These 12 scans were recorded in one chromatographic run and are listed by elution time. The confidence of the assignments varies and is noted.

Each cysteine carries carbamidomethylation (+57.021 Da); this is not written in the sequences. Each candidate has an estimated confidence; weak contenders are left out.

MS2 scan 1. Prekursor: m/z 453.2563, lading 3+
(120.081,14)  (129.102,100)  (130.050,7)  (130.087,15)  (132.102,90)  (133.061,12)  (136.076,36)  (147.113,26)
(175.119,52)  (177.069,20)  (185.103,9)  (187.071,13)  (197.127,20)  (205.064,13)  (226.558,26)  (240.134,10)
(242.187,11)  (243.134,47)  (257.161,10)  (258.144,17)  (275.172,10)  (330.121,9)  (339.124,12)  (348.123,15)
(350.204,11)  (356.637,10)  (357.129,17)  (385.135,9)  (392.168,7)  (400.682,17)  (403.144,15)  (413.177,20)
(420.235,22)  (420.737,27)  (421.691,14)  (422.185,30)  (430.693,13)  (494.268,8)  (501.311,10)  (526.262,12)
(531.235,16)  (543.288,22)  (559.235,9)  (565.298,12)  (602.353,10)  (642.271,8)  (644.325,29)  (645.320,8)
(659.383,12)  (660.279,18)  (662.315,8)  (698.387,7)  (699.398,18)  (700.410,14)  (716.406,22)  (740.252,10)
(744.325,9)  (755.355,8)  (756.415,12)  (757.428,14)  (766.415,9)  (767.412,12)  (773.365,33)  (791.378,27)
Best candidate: KVGSGNVGGTNVLR
Confidence: 90%
Other candidates: n/a
Error: -0.2 ppm
Interpreted peaks:
175.119: y1
501.311: y4
526.262: b6-NH3
543.288: b6
602.353: y5
659.383: y6
698.387: y7-H2O
716.406: y7

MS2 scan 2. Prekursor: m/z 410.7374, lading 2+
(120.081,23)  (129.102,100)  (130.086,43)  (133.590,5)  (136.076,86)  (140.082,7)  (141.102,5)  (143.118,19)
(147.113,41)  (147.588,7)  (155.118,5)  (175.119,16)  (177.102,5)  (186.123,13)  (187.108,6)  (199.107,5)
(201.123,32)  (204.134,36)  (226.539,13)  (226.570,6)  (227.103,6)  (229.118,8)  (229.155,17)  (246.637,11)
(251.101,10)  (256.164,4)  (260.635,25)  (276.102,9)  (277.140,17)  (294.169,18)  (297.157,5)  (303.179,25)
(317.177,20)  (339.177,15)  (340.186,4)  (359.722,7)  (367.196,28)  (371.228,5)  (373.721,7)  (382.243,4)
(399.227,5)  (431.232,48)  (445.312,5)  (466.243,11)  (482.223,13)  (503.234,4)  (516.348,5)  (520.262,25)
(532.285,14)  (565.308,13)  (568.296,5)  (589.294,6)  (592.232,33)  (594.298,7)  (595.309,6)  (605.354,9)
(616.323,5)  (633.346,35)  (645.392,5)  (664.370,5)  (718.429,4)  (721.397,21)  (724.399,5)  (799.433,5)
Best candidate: VGVVYQR
Confidence: 85%
Other candidates: n/a
Error: -0.0 ppm
Interpreted peaks:
129.102: a2
136.076: imm. Y
175.119: y1
256.164: b3
303.179: y2
466.243: y3
565.308: y4
664.370: y5
721.397: y6

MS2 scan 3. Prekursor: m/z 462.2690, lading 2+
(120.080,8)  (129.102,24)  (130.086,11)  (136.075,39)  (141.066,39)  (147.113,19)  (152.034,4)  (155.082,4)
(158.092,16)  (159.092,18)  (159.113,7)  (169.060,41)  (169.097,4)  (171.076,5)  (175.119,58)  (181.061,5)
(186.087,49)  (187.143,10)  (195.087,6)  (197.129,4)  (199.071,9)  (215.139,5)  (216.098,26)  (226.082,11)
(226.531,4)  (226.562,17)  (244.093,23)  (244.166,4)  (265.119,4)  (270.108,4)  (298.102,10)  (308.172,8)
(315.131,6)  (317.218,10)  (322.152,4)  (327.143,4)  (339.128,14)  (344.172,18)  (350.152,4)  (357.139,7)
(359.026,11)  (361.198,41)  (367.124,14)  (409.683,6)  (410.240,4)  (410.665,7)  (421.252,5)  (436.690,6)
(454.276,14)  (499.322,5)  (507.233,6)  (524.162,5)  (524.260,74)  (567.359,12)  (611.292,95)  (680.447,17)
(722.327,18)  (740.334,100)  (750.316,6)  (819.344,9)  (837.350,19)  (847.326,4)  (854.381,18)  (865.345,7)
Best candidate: NELIHGLK
Confidence: 80%
Other candidates: n/a
Interpreted peaks:
129.102: y1-H2O
130.086: y1-NH3
147.113: y1
216.098: a2
226.082: b2-H2O
244.093: b2
317.218: y3
454.276: y4
567.359: y5
680.447: y6

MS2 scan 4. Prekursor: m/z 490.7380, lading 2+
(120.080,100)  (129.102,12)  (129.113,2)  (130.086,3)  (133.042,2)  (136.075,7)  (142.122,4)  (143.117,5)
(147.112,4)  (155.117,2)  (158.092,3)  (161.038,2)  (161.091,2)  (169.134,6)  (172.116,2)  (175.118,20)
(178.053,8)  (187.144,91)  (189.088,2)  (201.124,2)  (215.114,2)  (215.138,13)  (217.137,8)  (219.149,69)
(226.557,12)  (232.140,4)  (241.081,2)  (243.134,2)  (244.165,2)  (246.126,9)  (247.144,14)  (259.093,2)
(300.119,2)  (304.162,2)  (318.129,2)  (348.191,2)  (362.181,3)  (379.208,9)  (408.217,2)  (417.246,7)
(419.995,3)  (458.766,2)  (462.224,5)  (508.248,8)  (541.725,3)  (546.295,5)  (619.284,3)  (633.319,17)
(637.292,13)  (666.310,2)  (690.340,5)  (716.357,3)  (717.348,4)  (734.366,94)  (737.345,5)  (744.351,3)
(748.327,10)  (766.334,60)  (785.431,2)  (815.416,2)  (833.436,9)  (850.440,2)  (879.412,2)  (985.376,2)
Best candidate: TIEEEFGR
Confidence: 99%
Other candidates: n/a
Error: +0.4 ppm
Interpreted peaks:
120.080: imm. F
129.113: imm. R
158.092: y1-NH3
175.118: y1
187.144: a2
215.114: y2-NH3
215.138: b2
232.140: y2
241.081: internal-EE-H2O
243.134: internal-IE
259.093: internal-EE
362.181: y3-NH3
379.208: y3
508.248: y4
619.284: y5-H2O
637.292: y5
748.327: y6-H2O
766.334: y6
879.412: y7

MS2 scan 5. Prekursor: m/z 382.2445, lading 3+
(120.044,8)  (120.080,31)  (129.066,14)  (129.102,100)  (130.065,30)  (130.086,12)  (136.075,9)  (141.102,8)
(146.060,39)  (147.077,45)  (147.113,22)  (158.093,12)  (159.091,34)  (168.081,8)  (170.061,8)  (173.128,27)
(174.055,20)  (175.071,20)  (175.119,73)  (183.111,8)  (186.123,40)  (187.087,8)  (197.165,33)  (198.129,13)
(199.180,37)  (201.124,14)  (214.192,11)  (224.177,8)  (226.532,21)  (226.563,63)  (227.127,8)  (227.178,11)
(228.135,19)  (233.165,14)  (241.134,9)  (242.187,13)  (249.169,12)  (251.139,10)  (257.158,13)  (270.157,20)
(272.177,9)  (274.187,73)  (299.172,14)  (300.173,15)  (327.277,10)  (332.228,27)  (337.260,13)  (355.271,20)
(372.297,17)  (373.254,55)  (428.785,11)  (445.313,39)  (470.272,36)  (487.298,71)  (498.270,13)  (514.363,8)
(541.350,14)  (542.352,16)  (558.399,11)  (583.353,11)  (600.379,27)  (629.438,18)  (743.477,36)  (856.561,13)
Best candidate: SSLLNALIGKK selected as M+1
Confidence: 55%
Other candidates: SSLLNALLGKK selected as M+1 (prob. 30%)
I/L variants: identical fragment masses.
Interpreted peaks under the best match:
129.102: y1-H2O
130.086: y1-NH3
147.077: a2
147.113: y1
175.071: b2
332.228: y3
428.785: y8++
445.313: y4
558.399: y5
629.438: y6
743.477: y7
856.561: y8

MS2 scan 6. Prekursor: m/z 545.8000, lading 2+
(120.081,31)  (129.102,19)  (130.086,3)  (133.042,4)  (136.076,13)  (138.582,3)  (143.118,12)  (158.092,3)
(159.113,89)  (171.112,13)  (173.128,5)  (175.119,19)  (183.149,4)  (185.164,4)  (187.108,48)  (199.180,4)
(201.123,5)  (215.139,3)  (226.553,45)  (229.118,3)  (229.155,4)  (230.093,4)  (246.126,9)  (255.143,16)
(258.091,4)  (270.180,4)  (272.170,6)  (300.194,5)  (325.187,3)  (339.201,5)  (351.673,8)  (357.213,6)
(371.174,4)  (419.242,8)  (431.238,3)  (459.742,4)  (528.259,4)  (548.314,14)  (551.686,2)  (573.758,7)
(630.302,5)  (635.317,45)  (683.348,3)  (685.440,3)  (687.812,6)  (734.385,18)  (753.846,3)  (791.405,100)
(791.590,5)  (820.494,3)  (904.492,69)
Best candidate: SVIGVSELMR
Confidence: 99%
Other candidates: n/a
Error: +0.2 ppm
Interpreted peaks:
143.118: internal-IG-CO
158.092: y1-NH3
159.113: a2
171.112: internal-IG
175.119: y1
187.108: b2
270.180: internal-VIG
300.194: b3
339.201: b4-H2O
357.213: b4
419.242: y3
635.317: y5
734.385: y6
791.405: y7
904.492: y8

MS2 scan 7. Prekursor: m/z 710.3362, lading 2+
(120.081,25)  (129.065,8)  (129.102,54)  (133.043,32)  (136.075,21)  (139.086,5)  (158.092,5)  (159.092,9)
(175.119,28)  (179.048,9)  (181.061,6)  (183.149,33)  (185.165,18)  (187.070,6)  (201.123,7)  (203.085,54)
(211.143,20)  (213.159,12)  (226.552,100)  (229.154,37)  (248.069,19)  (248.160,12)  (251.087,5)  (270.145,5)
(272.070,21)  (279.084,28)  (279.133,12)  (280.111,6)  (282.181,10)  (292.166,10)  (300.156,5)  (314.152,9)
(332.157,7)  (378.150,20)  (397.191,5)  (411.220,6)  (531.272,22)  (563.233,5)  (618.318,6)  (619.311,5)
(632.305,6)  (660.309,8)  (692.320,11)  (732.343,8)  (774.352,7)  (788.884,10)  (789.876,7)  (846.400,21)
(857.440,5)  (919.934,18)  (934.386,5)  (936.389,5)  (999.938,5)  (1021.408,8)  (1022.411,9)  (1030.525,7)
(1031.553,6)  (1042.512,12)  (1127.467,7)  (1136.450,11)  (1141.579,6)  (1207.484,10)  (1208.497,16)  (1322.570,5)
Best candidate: M(ox)MVNAFAEVYKT
Confidence: 40%
Other candidates: MM(ox)VNAFAEVYKT (prob. 25%)
The peaks do not settle the modification site.
Interpreted peaks under the best match:
120.081: imm. F
136.075: imm. Y
248.160: y2
251.087: a2
279.084: b2
314.152: b3-CH4SO
378.150: b3
411.220: y3
563.233: b5
857.440: y7
1042.512: y9
1141.579: y10

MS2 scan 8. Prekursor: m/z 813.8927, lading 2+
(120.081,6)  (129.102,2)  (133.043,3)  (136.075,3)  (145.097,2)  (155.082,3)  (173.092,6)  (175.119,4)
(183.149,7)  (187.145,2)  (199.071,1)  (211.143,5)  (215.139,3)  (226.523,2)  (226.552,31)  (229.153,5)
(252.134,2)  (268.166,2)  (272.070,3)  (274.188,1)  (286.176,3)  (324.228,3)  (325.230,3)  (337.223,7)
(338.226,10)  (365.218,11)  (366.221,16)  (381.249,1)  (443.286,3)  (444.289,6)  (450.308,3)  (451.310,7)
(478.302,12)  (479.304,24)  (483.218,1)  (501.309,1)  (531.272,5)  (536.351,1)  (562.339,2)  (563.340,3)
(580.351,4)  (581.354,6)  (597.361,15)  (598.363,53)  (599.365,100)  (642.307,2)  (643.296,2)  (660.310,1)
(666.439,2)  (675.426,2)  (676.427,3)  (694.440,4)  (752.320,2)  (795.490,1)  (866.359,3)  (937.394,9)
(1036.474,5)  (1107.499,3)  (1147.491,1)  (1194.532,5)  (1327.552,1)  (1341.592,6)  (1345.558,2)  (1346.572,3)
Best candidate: TAIFSAVANGEREFD
Confidence: 90%
Other candidates: n/a
Error: +1.4 ppm
Interpreted peaks:
120.081: imm. F
145.097: a2
155.082: b2-H2O
173.092: b2
268.166: b3-H2O
286.176: b3
752.320: y6
866.359: y7
937.394: y8
1036.474: y9
1107.499: y10
1194.532: y11
1341.592: y12

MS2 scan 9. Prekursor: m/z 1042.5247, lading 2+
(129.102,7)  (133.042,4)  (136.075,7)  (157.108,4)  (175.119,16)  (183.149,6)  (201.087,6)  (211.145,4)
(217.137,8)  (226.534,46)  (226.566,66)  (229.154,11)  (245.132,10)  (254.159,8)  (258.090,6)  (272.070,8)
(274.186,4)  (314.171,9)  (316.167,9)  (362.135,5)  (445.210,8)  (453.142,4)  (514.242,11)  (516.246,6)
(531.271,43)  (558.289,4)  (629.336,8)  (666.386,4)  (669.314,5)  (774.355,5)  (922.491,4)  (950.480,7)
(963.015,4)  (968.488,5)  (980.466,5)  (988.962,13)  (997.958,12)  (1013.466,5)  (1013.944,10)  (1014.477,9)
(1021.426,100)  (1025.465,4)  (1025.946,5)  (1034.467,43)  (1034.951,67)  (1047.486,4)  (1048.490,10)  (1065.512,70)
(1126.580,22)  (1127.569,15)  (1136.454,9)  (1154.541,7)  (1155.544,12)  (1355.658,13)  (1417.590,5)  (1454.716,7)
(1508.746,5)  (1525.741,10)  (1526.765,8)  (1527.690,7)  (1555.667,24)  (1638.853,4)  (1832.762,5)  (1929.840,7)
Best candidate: MLAELAVNDPESFKEYVK selected as M+1
Confidence: 90%
Other candidates: n/a
Interpreted peaks:
129.102: y1-H2O
136.075: imm. Y
217.137: a2
229.154: y2-NH3
245.132: b2
316.167: b3
445.210: b4
558.289: b5
629.336: b6
666.386: y5
669.314: y11-H2O++
1126.580: y9
1355.658: y11
1454.716: y12
1508.746: y13-NH3
1525.741: y13
1638.853: y14

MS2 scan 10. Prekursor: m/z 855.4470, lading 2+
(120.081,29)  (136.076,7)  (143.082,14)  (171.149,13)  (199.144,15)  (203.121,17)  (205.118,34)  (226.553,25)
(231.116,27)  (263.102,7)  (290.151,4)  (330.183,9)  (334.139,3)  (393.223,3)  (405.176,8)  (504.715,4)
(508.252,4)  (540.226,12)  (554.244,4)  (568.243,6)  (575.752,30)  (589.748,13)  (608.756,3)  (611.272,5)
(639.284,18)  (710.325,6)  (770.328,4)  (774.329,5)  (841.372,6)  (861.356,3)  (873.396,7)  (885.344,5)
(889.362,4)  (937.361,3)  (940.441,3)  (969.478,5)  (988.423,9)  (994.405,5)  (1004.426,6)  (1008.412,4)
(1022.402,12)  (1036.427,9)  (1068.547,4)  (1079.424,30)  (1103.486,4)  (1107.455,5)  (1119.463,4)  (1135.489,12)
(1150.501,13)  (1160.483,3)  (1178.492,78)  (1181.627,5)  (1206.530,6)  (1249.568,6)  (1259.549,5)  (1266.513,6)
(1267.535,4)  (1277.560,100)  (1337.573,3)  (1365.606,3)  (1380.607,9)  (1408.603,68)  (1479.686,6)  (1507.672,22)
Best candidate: SAAEGIIVSAFGFQGQK
Confidence: 60%
Other candidates: n/a
Interpreted peaks:
120.081: imm. F
969.478: y9
1068.547: y10
1181.627: y11

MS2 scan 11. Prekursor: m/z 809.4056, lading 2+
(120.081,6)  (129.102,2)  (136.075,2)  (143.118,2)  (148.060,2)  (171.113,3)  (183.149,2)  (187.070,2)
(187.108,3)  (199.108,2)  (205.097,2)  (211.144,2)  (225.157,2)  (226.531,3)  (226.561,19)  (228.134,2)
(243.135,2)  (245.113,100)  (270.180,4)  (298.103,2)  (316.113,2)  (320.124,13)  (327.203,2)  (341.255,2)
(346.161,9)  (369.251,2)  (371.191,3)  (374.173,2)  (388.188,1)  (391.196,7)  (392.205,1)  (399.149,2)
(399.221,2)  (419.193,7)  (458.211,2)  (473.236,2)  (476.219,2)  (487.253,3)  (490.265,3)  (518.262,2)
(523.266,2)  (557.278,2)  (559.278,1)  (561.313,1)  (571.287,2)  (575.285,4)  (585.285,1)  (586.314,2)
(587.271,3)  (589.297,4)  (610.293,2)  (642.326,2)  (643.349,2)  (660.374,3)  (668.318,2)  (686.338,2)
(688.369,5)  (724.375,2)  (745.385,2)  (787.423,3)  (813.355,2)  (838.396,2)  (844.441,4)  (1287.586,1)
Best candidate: FGDVVGIVGIEGETPE
Confidence: 99%
Other candidates: n/a
Error: +2.0 ppm
Interpreted peaks:
120.081: imm. F
143.118: internal-GI-CO
148.060: y1
171.113: internal-GI
187.070: internal-EG
199.108: internal-TP
205.097: b2
243.135: internal-IE
245.113: y2
270.180: internal-VGI
298.103: internal-EGE-H2O
316.113: internal-EGE
320.124: b3
327.203: internal-GIVG
346.161: y3
369.251: internal-VVGI
371.191: internal-GDVV
391.196: a4
399.221: internal-VGIE
419.193: b4
490.265: a5
518.262: b5
557.278: b6-H2O
575.285: b6
660.374: a7
688.369: b7
813.355: y8-H2O

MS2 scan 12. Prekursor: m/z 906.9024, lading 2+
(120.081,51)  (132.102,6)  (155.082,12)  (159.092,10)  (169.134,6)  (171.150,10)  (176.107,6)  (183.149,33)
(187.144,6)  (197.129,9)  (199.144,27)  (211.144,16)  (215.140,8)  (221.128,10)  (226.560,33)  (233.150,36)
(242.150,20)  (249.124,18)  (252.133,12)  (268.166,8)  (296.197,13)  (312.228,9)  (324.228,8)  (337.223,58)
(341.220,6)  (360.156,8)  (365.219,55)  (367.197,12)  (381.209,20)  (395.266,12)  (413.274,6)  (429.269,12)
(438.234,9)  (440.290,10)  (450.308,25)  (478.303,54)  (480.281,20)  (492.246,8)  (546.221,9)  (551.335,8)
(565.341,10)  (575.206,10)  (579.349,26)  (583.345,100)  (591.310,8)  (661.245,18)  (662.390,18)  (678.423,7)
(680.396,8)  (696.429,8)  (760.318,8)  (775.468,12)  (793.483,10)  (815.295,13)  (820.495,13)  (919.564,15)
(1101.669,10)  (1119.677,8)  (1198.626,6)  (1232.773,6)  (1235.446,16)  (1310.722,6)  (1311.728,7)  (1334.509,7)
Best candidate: WSDGEPFDADDVVFTL
Confidence: 85%
Other candidates: n/a
Error: +0.7 ppm
Interpreted peaks:
120.081: imm. F
132.102: y1
159.092: imm. W
215.140: y2-H2O
233.150: y2
575.206: b5
1235.446: b11
1334.509: b12

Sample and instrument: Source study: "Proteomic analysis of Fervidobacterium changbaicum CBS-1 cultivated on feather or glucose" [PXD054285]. Origin (species): Fervidobacterium changbaicum. Conditions of this sample: strain: CBS-1; genome: CP026721. The peptides result from digestion with trypsin. MS instrument: Orbitrap Exploris 480.